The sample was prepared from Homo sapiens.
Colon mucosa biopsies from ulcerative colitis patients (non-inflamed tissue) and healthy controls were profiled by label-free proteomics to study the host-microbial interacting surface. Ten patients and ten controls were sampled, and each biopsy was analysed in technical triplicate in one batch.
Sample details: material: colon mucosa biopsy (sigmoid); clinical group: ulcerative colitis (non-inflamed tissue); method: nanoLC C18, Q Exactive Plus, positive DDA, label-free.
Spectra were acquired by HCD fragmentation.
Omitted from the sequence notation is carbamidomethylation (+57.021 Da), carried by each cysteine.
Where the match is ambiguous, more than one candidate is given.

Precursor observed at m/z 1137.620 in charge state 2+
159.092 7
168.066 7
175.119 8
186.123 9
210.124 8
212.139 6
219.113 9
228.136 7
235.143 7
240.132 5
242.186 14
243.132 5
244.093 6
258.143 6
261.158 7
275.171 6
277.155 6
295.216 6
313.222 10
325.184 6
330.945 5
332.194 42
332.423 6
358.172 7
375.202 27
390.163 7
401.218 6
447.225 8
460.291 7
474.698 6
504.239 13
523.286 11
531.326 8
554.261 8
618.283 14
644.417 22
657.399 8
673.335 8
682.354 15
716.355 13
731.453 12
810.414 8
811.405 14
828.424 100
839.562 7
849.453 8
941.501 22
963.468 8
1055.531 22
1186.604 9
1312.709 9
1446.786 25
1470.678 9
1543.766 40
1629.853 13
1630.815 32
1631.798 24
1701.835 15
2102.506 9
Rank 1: LKAFLASPEYVNLPINGN(deam)GKQ [probable, 90%]
Modifications: deamidation on N18 | Formula: C104H164N26O31 | Backbone bonds with an ion: 14 of 20 | From protein: Glutathione S-transferase P (GSTP1, P09211) | Protein's organism: Homo sapiens | Residues the ladder does not order: L1-K2, P8-V11, P14-I15, K20-Q21
Fragment ions: 186.12 -> internal GK; 219.11 -> internal AF; 242.19 -> b(2); 258.14 -> y(2)-NH3; 261.16 -> internal FL; 275.17 -> y(2); 295.22 -> b(3)-H2O; 313.22 -> b(3); 325.18 -> internal NLP; 332.19 -> y(3); 358.17 -> internal GN(deam)GK; 390.16 -> internal PEY; 447.23 -> y(4); 460.29 -> b(4); 504.24 -> y(5); 618.28 -> y(6); 644.42 -> b(6); 716.36 -> internal PEYVNL; 731.45 -> b(7); 811.41 -> y(8)-NH3; 828.42 -> y(8); 941.50 -> y(9); 1055.53 -> y(10); 1446.79 -> b(13); 1543.77 -> y(14); 1630.82 -> y(15); 1701.84 -> y(16)